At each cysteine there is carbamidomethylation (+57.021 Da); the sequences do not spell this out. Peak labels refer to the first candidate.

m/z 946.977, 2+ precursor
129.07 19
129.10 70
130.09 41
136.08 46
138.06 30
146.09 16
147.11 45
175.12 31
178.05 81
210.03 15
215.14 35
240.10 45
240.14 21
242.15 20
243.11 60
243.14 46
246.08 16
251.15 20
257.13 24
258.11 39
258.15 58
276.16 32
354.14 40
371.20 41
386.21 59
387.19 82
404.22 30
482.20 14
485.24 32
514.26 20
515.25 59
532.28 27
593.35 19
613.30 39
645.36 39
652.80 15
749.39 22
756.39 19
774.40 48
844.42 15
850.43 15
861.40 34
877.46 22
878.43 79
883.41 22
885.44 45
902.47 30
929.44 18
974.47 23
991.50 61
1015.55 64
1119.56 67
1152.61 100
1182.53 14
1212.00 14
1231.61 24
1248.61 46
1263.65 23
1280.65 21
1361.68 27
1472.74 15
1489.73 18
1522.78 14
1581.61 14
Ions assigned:
y(1)-H2O	129.10
y(1)-NH3	130.09
y(1)	147.11
a(2)	215.14
internal EQ-H2O	240.10
internal LQ	242.15
internal QN	243.11
b(2)	243.14
internal HL	251.15
internal QQ	257.13
internal EQ	258.11
y(2)-H2O	258.15
y(2)	276.16
b(3)	371.20
y(3)-H2O	386.21
y(3)-NH3	387.19
y(3)	404.22
b(4)	485.24
y(4)-H2O	514.26
y(4)-NH3	515.25
y(4)	532.28
b(5)	613.30
y(5)	645.36
y(6)-H2O	756.39
y(6)	774.40
b(7)-NH3	861.40
b(7)	878.43
y(7)-NH3	885.44
y(7)	902.47
b(8)-NH3	974.47
b(8)	991.50
y(8)	1015.55
b(9)	1119.56
y(9)	1152.61
b(10)	1248.61
y(10)-NH3	1263.65
y(10)	1280.65
b(11)	1361.68
b(12)-NH3	1472.74
b(12)	1489.73
y(12)	1522.78
Assignment: LEQNQQHLQELQQEK [high]
Mods: none
Explained intensity: 76%
Source protein: Lys-63-specific deubiquitinase BRCC36 (BRCC3, P46736)
Precursor neutral mass: 1891.939 Da

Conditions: The biological source of the sample is Homo sapiens. Sample details: strain: Jurkat clone E6-1; material: cells; medium: RPMI-1640 with 10% FBS. Digestion was done with trypsin. Instrument = Q Exactive. Fragment m/z values are singly charged equivalents where a charge could be assigned, and as recorded otherwise.